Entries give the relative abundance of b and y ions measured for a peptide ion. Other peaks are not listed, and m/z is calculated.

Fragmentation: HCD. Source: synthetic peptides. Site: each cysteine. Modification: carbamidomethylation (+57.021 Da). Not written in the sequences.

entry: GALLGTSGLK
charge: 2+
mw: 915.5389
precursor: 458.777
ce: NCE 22
mass: [562.320, 242.150, 675.404, 394.747, 355.234, 788.488, 505.298, 129.066, 147.113, 338.205, 404.250, 412.255]
relInt: [1.00, 0.54, 0.51, 0.24, 0.13, 0.09, 0.06, 0.04, 0.02, 0.02, 0.02, 0.01]
ion: ["y6", "b3", "y7", "y8²⁺", "b4", "y8", "y5", "b2", "y1", "y7²⁺", "y4", "b5"]

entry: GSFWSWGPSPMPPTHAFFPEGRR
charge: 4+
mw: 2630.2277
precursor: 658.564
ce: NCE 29
mass: [706.365, 820.412, 471.246, 940.965, 863.928, 547.277, 657.839, 912.454, 771.885, 609.312, 175.119, 478.208, 608.638, 565.241, 627.646, 908.474, 576.288, 292.129, 614.337, 194.624, 307.672, 388.242, 438.895, 514.926, 558.789, 689.672, 751.320, 808.341, 145.061, 718.683, 761.405, 992.426, 1034.005, 1077.521]
relInt: [1.00, 0.64, 0.47, 0.24, 0.20, 0.18, 0.18, 0.13, 0.10, 0.08, 0.07, 0.06, 0.06, 0.05, 0.05, 0.05, 0.04, 0.03, 0.03, 0.02, 0.02, 0.02, 0.02, 0.02, 0.02, 0.02, 0.02, 0.02, 0.01, 0.01, 0.01, 0.01, 0.01, 0.01]
ion: ["y12²⁺", "y14²⁺", "y12³⁺", "y17²⁺", "y15²⁺", "y14³⁺", "y11²⁺", "y16²⁺", "y13²⁺", "y10²⁺", "y1", "b4", "y16³⁺", "b5", "y17³⁺", "y7", "y15³⁺", "b3", "y5", "y3²⁺", "y5²⁺", "y3", "y11³⁺", "y13³⁺", "y9²⁺", "y18³⁺", "b6", "b7", "b2", "y19³⁺", "y6", "b9", "y18²⁺", "y19²⁺"]

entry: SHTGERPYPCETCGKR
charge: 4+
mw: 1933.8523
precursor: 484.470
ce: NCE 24
mass: [570.928, 225.098, 537.245, 311.160, 520.266, 657.780, 504.223, 621.314, 360.235, 464.717, 593.259, 334.659, 472.538, 634.282, 326.146, 475.224, 513.244, 708.304, 175.119, 260.637, 910.387, 423.190, 616.614]
relInt: [1.00, 0.36, 0.19, 0.15, 0.13, 0.13, 0.10, 0.09, 0.08, 0.06, 0.06, 0.05, 0.05, 0.05, 0.04, 0.04, 0.03, 0.03, 0.02, 0.02, 0.02, 0.01, 0.01]
ion: ["y14³⁺", "b2", "y13³⁺", "y5²⁺", "y4", "b11²⁺", "y8²⁺", "y5", "y3", "b8²⁺", "b10²⁺", "b6²⁺", "b12³⁺", "y10²⁺", "b3", "y11³⁺", "b9²⁺", "b12²⁺", "y1", "y4²⁺", "y7", "y10³⁺", "y15³⁺"]

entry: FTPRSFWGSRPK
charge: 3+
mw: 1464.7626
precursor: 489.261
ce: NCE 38
mass: [609.331, 544.320, 659.854, 964.500, 244.166, 249.123, 730.399, 487.299, 147.113, 560.804, 589.309, 736.378, 877.468]
relInt: [1.00, 0.28, 0.12, 0.10, 0.08, 0.08, 0.08, 0.04, 0.03, 0.03, 0.03, 0.03, 0.03]
ion: ["y10²⁺", "y5", "y11²⁺", "y8", "y2", "b2", "y6", "y4", "y1", "y9²⁺", "b5", "b6", "y7"]